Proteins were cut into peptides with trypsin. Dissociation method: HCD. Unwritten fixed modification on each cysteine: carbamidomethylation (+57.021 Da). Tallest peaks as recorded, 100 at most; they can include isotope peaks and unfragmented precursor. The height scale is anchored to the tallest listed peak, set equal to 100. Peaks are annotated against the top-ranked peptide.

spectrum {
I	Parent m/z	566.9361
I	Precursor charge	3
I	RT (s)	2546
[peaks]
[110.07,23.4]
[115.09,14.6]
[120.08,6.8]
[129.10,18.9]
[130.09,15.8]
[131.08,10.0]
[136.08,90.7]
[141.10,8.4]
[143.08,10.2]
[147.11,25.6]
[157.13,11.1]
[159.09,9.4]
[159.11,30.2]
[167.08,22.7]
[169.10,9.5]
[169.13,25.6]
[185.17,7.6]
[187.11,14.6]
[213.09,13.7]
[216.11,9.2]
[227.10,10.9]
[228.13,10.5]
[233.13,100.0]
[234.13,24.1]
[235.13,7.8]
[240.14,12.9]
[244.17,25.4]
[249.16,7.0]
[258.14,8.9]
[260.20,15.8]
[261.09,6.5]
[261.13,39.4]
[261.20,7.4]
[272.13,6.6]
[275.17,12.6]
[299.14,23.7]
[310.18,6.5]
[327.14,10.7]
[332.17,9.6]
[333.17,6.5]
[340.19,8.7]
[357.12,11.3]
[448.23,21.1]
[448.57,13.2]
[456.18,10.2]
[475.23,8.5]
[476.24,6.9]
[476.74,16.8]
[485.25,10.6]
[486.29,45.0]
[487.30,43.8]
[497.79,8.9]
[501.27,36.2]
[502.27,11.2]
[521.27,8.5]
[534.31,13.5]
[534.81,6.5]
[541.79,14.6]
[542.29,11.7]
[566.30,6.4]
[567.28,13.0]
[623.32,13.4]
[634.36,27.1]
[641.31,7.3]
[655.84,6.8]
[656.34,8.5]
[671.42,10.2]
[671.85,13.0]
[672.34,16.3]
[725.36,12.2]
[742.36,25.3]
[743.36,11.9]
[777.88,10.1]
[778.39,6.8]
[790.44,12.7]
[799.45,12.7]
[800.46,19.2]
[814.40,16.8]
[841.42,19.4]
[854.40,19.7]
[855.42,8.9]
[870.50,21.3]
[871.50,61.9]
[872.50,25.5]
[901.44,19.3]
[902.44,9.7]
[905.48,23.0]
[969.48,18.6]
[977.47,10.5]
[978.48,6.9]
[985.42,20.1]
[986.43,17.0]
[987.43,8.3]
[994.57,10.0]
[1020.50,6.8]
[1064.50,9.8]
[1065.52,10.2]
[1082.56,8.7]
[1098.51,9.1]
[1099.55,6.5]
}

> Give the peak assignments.
641.31 (y5), 742.36 (y6 +T), 841.42 (y7 +V), 969.48 (y8 +Q), 485.25 (y8++), 1082.56 (y9 +I), 541.79 (y9++), 623.32 (y10++ +Y), 671.85 (y11++ +P), 448.23 (y11+++), 357.12 (b3 +[Gln->pyro-Glu]-QMN), 476.24 (y8-H2O++), 476.74 (y8-NH3++), 110.07 (imm(H)), 136.08 (imm(Y)), 448.57 (y11+++ 13C), 542.29 (y9++ 13C), 743.36 (y6 13C)

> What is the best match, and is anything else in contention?
1) [Gln->pyro-Glu]-QMNPYIQVTSHQNR - firm
Probably co-isolated: M[Oxidation]IAEAIPELK, 2+, precursor 565.81. Ions: 147.11 (y1), 260.20 (y2), 261.13 (b2), 332.17 (b3), 486.29 (y4), 799.45 (y7), 870.50 (y8)